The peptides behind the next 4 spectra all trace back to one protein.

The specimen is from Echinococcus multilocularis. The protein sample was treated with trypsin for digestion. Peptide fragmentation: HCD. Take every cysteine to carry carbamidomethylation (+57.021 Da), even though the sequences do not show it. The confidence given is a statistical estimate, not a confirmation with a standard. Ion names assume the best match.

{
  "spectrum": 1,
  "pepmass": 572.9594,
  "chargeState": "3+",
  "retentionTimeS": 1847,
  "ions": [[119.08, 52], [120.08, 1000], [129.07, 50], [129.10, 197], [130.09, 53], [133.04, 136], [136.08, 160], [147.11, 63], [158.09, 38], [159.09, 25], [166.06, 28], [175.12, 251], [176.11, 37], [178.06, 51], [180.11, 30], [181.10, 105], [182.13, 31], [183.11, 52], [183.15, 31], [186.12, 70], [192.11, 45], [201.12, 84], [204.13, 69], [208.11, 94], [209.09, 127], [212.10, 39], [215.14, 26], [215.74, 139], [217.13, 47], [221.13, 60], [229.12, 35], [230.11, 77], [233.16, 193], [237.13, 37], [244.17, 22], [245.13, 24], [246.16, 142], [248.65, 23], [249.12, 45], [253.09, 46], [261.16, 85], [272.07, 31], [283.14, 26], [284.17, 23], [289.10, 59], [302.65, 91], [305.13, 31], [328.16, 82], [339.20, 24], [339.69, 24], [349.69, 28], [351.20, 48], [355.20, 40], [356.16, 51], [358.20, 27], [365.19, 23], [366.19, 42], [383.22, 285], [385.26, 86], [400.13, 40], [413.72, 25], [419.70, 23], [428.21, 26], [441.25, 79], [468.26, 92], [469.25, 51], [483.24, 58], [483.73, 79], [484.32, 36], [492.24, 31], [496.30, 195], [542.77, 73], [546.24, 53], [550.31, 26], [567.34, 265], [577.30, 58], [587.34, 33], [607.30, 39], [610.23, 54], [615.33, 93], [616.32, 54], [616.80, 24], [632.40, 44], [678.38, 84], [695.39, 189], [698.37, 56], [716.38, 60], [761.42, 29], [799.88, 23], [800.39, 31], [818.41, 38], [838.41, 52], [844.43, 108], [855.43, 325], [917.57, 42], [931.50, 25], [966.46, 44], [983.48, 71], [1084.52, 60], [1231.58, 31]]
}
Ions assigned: {"120.08": "imm. F", "133.04": "imm. C(cam)", "158.09": "y1-NH3", "175.12": "y1", "192.11": "y3^2+", "208.11": "b2-H2O", "209.09": "b2-NH3", "212.10": "internal TQ-H2O", "217.13": "internal PF-CO", "221.13": "internal FT-CO", "230.11": "internal TQ", "233.16": "internal FL-CO", "245.13": "internal PF", "246.16": "y2", "248.65": "y4^2+", "249.12": "internal FT", "261.16": "internal FL", "284.17": "y5^2+", "289.10": "internal QC", "339.69": "y6-NH3^2+", "356.16": "b3-NH3", "366.19": "y3-NH3", "383.22": "y3", "419.70": "y7-NH3^2+", "428.21": "y7^2+", "468.26": "b4-H2O", "469.25": "b4-NH3", "483.73": "y8-NH3^2+", "492.24": "y8^2+", "496.30": "y4", "542.77": "y9^2+", "550.31": "y5-NH3", "567.34": "y5", "607.30": "y10-H2O^2+", "615.33": "b5-H2O", "616.32": "b5-NH3", "678.38": "y6-NH3", "695.39": "y6", "716.38": "b6-H2O", "838.41": "y7-NH3", "844.43": "b7-H2O", "855.43": "y7", "966.46": "y8-NH3", "983.48": "y8", "1084.52": "y9"}
Call: QPFLFTQCQAIHAR
Probability correct: 99%

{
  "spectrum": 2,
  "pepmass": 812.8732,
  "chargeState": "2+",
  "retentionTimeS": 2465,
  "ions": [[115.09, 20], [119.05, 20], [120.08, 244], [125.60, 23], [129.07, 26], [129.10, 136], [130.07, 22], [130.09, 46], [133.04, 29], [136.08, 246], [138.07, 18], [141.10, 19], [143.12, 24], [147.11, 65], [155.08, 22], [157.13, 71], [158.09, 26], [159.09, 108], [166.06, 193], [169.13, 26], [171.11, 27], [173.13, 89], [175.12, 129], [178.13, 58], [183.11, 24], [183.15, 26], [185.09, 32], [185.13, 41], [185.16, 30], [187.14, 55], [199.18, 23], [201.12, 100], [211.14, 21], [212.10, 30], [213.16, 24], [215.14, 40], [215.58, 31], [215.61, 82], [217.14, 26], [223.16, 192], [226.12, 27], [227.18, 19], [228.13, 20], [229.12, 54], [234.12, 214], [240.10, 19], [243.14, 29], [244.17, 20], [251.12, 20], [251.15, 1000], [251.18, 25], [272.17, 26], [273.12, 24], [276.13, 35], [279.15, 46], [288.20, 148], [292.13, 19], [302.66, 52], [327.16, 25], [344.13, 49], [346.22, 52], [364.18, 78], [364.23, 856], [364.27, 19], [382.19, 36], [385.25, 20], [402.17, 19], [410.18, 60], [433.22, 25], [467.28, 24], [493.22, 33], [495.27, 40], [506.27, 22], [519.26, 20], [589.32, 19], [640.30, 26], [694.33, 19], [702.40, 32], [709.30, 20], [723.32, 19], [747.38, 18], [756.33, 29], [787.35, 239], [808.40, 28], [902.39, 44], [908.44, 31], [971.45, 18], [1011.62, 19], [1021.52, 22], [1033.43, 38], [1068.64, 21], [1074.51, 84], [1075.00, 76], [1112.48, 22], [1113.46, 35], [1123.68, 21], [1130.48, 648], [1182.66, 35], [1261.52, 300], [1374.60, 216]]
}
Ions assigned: {"120.08": "imm. F", "133.04": "imm. C(cam)", "158.09": "y1-NH3", "175.12": "y1", "223.16": "a2", "251.15": "b2", "344.13": "internal PMD", "346.22": "b3-H2O", "364.23": "b3", "382.19": "internal HLM", "467.28": "a4", "493.22": "y4", "495.27": "b4", "756.33": "y12^2+", "787.35": "y6", "902.39": "y7", "1033.43": "y8", "1112.48": "y9-H2O", "1130.48": "y9", "1261.52": "y10", "1374.60": "y11"}
Call: LHLMPMDFFASCR
Probability correct: 99%

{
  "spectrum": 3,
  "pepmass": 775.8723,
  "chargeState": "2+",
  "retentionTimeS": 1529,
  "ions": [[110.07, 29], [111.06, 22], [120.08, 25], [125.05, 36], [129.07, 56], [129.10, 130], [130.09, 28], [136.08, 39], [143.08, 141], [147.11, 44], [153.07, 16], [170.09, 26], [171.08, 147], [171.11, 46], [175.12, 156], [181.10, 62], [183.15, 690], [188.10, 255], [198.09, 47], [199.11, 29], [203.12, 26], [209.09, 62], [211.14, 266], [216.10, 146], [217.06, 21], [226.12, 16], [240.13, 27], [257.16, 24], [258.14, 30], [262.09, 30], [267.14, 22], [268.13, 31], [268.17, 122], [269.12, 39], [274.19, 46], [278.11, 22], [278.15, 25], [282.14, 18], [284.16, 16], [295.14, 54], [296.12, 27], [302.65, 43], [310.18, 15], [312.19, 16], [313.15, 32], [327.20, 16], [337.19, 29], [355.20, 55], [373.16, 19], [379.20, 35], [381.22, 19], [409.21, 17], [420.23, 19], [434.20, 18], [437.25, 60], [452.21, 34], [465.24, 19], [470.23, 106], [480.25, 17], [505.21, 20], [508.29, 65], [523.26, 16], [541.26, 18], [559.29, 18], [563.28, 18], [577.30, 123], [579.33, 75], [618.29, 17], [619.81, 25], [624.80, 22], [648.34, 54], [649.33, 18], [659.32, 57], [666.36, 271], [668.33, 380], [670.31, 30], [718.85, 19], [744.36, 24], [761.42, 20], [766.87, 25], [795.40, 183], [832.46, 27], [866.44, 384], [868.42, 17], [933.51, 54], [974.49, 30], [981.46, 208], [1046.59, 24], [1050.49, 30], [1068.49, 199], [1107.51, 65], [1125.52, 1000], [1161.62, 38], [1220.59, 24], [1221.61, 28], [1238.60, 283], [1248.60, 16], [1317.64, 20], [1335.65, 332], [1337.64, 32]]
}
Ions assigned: {"136.08": "imm. Y", "143.08": "internal AA", "171.11": "internal LG", "175.12": "y1", "181.10": "internal TP-H2O", "183.15": "internal PL-CO", "188.10": "a2", "198.09": "b2-H2O", "199.11": "internal TP", "211.14": "internal PL", "216.10": "b2", "240.13": "internal LGS-H2O", "257.16": "y2-NH3", "258.14": "internal LGS", "268.17": "internal PLG", "274.19": "y2", "295.14": "b3-H2O", "296.12": "b3-NH3", "312.19": "internal TPL", "313.15": "b3", "355.20": "internal PLGS", "409.21": "b4-NH3", "420.23": "y3-NH3", "437.25": "y3", "465.24": "b5-H2O", "470.23": "internal PLGSD", "508.29": "y4", "541.26": "internal PLGSDA", "579.33": "y5", "619.81": "y12^2+", "649.33": "y6-NH3", "659.32": "y13-H2O^2+", "666.36": "y6", "668.33": "y13^2+", "718.85": "y14^2+", "766.87": "precursor-H2O^2+", "795.40": "y7", "866.44": "y8", "981.46": "y9", "1050.49": "y10-H2O", "1068.49": "y10", "1107.51": "y11-H2O", "1125.52": "y11", "1220.59": "y12-H2O", "1221.61": "y12-H2O isotope", "1238.60": "y12", "1317.64": "y13-H2O", "1335.65": "y13"}
Call: NTPLGSDAESAAYVR
Probability correct: 99%

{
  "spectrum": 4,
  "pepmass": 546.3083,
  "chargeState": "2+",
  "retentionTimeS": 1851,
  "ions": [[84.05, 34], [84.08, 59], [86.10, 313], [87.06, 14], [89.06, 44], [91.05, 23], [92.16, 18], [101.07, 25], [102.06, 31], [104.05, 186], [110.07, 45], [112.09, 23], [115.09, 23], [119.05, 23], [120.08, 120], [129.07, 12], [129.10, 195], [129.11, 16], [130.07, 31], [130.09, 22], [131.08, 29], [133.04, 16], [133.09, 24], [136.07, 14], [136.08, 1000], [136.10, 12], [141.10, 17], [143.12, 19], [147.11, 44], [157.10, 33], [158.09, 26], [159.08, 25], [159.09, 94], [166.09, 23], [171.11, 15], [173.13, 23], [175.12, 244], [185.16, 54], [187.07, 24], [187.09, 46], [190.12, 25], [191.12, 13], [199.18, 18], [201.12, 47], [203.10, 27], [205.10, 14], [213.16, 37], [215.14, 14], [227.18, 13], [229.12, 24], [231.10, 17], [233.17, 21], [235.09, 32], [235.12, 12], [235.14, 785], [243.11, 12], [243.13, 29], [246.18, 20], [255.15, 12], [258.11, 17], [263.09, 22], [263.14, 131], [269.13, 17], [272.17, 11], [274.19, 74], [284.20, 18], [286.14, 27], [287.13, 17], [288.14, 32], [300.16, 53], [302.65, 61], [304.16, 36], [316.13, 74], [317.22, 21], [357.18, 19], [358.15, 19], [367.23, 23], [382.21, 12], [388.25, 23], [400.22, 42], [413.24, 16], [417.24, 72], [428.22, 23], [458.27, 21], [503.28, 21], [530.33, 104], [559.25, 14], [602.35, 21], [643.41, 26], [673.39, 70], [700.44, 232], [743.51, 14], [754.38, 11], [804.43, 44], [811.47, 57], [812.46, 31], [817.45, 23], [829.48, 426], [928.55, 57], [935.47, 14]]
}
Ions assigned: {"84.05": "imm. E-H2O", "86.10": "imm. L/I", "102.06": "imm. E", "112.09": "imm. R-NH3", "129.11": "imm. R", "136.08": "imm. Y", "143.12": "internal GL-CO", "158.09": "y1-NH3", "159.08": "internal EG-CO", "171.11": "internal GL", "175.12": "y1", "187.07": "internal EG", "199.18": "internal LI-CO", "201.12": "internal VE-CO", "215.14": "internal LE-CO", "227.18": "internal LI", "229.12": "internal VE", "235.14": "a2", "243.13": "internal LE", "263.14": "b2", "284.20": "internal GLI", "286.14": "internal VEG", "287.13": "y2-NH3", "300.16": "internal EGL", "304.16": "y2", "400.22": "y3-NH3", "413.24": "internal EGLI", "417.24": "y3", "530.33": "y4", "643.41": "y5", "700.44": "y6", "811.47": "y7-H2O", "829.48": "y7", "928.55": "y8"}
Call: YVEGLILER
Probability correct: 99%

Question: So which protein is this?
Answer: Leukotriene A 4 hydrolase (EmuJ_000972400, A0A068YFE2).

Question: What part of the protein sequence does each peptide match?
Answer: LHLMPMDFFASCR (53-65), QPFLFTQCQAIHAR (142-155), YVEGLILER (338-346), NTPLGSDAESAAYVR (489-503).

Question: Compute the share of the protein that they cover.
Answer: covered=51; length=626 residues; coverage=8%